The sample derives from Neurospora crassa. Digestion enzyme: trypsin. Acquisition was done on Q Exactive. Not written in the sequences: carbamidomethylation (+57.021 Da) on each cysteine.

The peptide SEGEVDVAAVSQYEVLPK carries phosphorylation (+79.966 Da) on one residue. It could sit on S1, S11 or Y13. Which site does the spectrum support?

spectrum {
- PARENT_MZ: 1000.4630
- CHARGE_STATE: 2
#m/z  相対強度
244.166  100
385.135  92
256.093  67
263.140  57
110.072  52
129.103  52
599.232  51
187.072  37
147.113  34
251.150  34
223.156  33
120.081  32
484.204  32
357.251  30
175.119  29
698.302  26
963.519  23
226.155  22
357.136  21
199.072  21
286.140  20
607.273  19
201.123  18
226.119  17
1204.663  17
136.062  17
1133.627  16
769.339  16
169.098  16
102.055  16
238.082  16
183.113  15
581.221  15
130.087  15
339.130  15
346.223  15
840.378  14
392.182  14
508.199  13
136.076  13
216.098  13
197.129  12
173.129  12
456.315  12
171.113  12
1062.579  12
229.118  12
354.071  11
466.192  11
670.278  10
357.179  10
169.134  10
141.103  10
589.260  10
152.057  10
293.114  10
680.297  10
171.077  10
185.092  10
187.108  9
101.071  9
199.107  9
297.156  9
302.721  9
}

Site: S1. Peptide: S[Phospho]EGEVDVAAVSQYEVLPK. Localization to S1 is in line with y8+ at 963.519, y10+ at 1133.627 and y11+ at 1204.663; localization to S11 is not. What is seen for y8+ at 963.519, y10+ at 1133.627 and y11+ at 1204.663 fits S1 and does not fit Y13.

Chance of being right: 99%
Assignments: Q immonium (101.07), E immonium (102.06), y1-H2O+ (129.10), y1-NH3+ (130.09), Y immonium (136.08), y1+ (147.11), int. VS-H2O (169.10), int. VA (171.11), int. EG (187.07), int. VS (187.11), b2-H3PO4+ (199.07), int. EV-CO (201.12), int. SQ (216.10), y2-H2O+ (226.16), int. EV (229.12), y2+ (244.17), b3-H3PO4+ (256.09), int. GEV (286.14), int. YE (293.11), b3+ (354.07), int. DVAA (357.18), y3+ (357.25), b4-H3PO4+ (385.14), int. YEV (392.18), y4+ (456.32), b5-H3PO4+ (484.20), b6-H3PO4+ (599.23), b7-H3PO4+ (698.30), b8-H3PO4+ (769.34), b9-H3PO4+ (840.38), y8+ (963.52), y9+ (1062.58), y10+ (1133.63), y11+ (1204.66)